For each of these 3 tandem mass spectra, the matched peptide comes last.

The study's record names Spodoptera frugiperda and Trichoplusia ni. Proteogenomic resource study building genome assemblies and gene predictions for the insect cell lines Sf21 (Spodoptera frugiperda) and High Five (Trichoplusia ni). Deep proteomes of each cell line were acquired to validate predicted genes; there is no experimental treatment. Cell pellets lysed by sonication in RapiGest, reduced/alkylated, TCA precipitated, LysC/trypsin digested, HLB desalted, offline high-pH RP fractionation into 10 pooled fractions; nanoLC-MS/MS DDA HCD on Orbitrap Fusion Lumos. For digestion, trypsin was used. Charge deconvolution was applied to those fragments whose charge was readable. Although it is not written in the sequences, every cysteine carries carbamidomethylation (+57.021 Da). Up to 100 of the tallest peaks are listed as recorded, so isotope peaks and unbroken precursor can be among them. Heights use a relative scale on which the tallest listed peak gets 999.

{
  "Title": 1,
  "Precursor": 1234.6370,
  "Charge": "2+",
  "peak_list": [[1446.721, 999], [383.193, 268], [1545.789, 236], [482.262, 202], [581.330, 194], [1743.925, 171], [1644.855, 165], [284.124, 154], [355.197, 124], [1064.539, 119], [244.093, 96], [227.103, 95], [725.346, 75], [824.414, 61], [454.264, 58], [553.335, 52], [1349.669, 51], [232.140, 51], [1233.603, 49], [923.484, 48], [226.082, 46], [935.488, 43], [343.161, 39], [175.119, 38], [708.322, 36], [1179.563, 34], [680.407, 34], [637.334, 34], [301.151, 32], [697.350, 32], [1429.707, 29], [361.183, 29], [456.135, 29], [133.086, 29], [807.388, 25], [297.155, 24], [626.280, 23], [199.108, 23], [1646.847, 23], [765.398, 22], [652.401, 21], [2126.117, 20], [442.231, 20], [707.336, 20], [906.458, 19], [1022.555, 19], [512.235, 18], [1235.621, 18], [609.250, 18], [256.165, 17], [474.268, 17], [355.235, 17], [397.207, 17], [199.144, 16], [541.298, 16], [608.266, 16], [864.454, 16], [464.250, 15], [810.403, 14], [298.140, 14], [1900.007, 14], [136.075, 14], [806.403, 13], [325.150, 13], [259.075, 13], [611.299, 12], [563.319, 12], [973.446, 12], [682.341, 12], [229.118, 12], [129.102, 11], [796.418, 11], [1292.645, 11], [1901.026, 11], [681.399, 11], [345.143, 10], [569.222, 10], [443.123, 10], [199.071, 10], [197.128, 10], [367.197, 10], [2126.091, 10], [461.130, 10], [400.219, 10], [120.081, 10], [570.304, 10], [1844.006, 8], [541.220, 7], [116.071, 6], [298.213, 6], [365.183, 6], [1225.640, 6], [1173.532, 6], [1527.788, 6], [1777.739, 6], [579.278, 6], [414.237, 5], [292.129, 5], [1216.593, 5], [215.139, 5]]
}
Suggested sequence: ENVPEGVVVVPGLDEAVQYIEGR (confidence 0.99)
Chemical formula: C109H174N28O37 | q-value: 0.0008
Fragment annotation: {"175.119": "y1", "232.140": "y2", "361.183": "y3", "474.268": "y4", "637.334": "y5", "864.454": "y7", "935.488": "y8", "1064.539": "y9", "1179.563": "y10", "1292.645": "y11", "1349.669": "y12", "1446.721": "y13", "1545.789": "y14", "1644.855": "y15", "1743.925": "y16", "1900.007": "y18", "2126.117": "y20", "244.093": "b2", "343.161": "b3", "626.280": "b6", "725.346": "b7", "824.414": "b8", "923.484": "b9", "1022.555": "b10", "1429.707": "y13-NH3", "1527.788": "y14-H2O", "226.082": "b2-H2O", "325.150": "b3-H2O", "608.266": "b6-H2O", "609.250": "b6-NH3", "707.336": "b7-H2O", "708.322": "b7-NH3", "806.403": "b8-H2O", "807.388": "b8-NH3", "906.458": "b9-NH3", "697.350": "a7", "796.418": "a8", "1225.640": "precursor-H2O++", "197.128": "int(VP)", "199.108": "int(PE-CO)", "199.144": "int(VV)", "227.103": "int(PE)", "229.118": "int(LD)", "256.165": "int(GVV)", "284.124": "int(PEG)", "292.129": "int(QY)", "298.213": "int(VVV)", "355.235": "int(GVVV)", "383.193": "int(VPEG)", "482.262": "int(PEGVV)", "512.235": "int(PGLDE)", "581.330": "int(PEGVVV)", "136.075": "Imm-Y", "1901.026": "y18 13C"}

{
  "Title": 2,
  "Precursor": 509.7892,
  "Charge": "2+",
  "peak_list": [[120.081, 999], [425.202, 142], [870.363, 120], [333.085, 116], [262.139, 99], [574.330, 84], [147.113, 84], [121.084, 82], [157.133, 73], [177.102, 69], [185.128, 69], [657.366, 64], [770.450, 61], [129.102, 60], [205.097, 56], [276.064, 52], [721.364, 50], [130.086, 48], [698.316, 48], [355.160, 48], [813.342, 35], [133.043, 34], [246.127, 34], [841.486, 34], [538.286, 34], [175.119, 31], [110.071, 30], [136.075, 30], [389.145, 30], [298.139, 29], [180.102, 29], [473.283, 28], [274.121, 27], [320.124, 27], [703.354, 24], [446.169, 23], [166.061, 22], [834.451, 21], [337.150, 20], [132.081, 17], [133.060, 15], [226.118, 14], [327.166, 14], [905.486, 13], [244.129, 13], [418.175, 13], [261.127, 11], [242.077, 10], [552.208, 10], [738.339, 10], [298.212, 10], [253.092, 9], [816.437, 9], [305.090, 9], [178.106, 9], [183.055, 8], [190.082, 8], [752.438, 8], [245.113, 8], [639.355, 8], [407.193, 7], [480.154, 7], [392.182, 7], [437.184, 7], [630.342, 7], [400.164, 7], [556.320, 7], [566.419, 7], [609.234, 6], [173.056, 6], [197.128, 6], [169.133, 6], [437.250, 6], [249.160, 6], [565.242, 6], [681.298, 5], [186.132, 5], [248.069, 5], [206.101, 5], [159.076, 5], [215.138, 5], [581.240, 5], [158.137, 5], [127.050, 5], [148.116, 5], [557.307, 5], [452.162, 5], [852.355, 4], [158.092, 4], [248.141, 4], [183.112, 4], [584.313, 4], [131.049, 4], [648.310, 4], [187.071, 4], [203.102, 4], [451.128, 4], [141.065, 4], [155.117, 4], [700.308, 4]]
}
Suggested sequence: IALM[Oxidation]TGQIR (confidence 0.90)
Chemical formula: C43H79N13O13S | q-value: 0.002
Fragment annotation: {"175.119": "y1", "473.283": "y4", "574.330": "y5", "721.364": "y6", "834.451": "y7", "905.486": "y8", "185.128": "b2", "298.212": "b3", "158.092": "y1-NH3", "556.320": "y5-H2O", "557.307": "y5-NH3", "657.366": "y6-CH4SO", "703.354": "y6-H2O", "770.450": "y7-CH4SO", "816.437": "y7-H2O", "841.486": "y8-CH4SO", "157.133": "a2", "158.137": "a2 13C", "186.132": "b2 13C"}

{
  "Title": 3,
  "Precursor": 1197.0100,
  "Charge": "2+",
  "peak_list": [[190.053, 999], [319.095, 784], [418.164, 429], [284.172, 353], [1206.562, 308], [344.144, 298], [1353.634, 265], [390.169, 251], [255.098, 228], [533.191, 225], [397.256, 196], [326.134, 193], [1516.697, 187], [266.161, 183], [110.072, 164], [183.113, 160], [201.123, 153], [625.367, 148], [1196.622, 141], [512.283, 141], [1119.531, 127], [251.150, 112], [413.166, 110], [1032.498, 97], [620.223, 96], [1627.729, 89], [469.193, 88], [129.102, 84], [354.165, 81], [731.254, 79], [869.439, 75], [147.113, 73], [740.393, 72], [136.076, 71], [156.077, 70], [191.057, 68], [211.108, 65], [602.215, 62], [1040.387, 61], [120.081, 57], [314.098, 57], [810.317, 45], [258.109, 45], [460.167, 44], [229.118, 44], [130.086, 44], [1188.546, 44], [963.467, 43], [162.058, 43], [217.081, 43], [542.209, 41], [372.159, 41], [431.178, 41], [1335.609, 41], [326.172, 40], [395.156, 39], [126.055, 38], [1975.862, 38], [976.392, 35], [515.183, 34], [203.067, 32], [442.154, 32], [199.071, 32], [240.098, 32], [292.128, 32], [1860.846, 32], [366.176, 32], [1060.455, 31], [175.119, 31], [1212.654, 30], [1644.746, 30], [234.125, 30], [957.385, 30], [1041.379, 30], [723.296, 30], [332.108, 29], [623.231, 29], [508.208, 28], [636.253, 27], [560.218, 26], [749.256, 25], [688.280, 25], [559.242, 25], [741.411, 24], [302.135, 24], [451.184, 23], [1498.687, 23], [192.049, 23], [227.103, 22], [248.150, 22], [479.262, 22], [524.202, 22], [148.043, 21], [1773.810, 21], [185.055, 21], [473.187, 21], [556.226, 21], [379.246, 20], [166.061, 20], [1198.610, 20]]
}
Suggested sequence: [Acetyl]-M[Oxidation]EVDSEQYFSSYEDLDIHK (confidence 0.99)
Chemical formula: C104H149N23O40S | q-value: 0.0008 | Taxon: Spodoptera frugiperda
Fragment annotation: {"147.113": "y1", "284.172": "y2", "397.256": "y3", "512.283": "y4", "625.367": "y5", "740.393": "y6", "869.439": "y7", "1032.498": "y8", "1119.531": "y9", "1206.562": "y10", "1353.634": "y11", "1516.697": "y12", "1644.746": "y13", "1773.810": "y14", "1975.862": "y16", "190.053": "b1", "319.095": "b2", "418.164": "b3", "533.191": "b4", "620.223": "b5", "1040.387": "b8", "129.102": "y1-H2O", "130.086": "y1-NH3", "266.161": "y2-H2O", "379.246": "y3-H2O", "1188.546": "y10-H2O", "1498.687": "y12-H2O", "1627.729": "y13-NH3", "255.098": "b2-CH4SO", "354.165": "b3-CH4SO", "469.193": "b4-CH4SO", "515.183": "b4-H2O", "556.226": "b5-CH4SO", "602.215": "b5-H2O", "731.254": "b6-H2O", "976.392": "b8-CH4SO", "162.058": "a1", "390.169": "a3", "185.055": "int(DS-H2O)", "199.071": "int(SE-H2O)", "201.123": "int(EV-CO)", "203.067": "int(DS)", "211.108": "int(EV-H2O)", "217.081": "int(SE)", "229.118": "int(EV)", "240.098": "int(EQ-H2O)", "251.150": "int(IH)", "258.109": "int(EQ)", "292.128": "int(QY)", "302.135": "int(VDS)", "314.098": "int(DSE-H2O)", "326.134": "int(EVD-H2O)", "332.108": "int(DSE)", "344.144": "int(EVD)", "366.176": "int(DIH)", "431.178": "int(EVDS)", "460.167": "int(DSEQ)", "473.187": "int(EDLD)", "479.262": "int(LDIH)", "110.072": "Imm-H", "120.081": "Imm-F", "136.076": "Imm-Y", "191.057": "b1 13C"}